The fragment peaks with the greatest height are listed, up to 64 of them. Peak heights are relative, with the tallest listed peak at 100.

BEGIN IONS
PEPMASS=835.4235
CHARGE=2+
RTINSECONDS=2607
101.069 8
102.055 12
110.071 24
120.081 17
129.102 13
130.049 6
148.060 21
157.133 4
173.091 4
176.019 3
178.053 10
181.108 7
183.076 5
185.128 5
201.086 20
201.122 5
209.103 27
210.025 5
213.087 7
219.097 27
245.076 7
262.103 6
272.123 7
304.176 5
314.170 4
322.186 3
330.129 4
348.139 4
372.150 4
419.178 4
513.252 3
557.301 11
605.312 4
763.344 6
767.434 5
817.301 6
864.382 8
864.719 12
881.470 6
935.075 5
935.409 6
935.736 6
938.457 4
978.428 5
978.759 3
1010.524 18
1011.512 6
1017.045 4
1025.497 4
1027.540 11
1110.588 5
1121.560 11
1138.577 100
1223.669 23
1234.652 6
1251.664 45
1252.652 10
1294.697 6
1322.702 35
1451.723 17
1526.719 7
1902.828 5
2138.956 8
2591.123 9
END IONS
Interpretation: LSAERPLNEQIAEAE
Chance of being right: 0.99
Chemical formula: C70H116N20O27 | Error: +0.3 ppm | Intensity explained: 58% | Backbone bonds with an ion: 10 of 14 | Precursor neutral mass: 1668.832 Da
Matched peaks:
imm Q: 101.069
imm E: 102.055
y1-H2O: 130.049
y1: 148.060
internal IA-CO: 157.133
internal IA: 185.128
y2-H2O: 201.086
b2: 201.122
y2: 219.097
internal AEA: 272.123
internal IAE: 314.170
y3-H2O: 330.129
y3: 348.139
internal NEQ: 372.150
y4: 419.178
b5: 557.301
b7: 767.434
b8: 881.470
b9: 1010.524
a10: 1110.588
b10-NH3: 1121.560
b10: 1138.577
a11: 1223.669
b11-NH3: 1234.652
b11: 1251.664
a12: 1294.697
b12: 1322.702

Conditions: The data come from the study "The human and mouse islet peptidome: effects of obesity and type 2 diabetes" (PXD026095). Species listed for the study: Homo sapiens and Mus musculus. The experiment did not involve protease digestion of the sample. Data acquired on Q Exactive.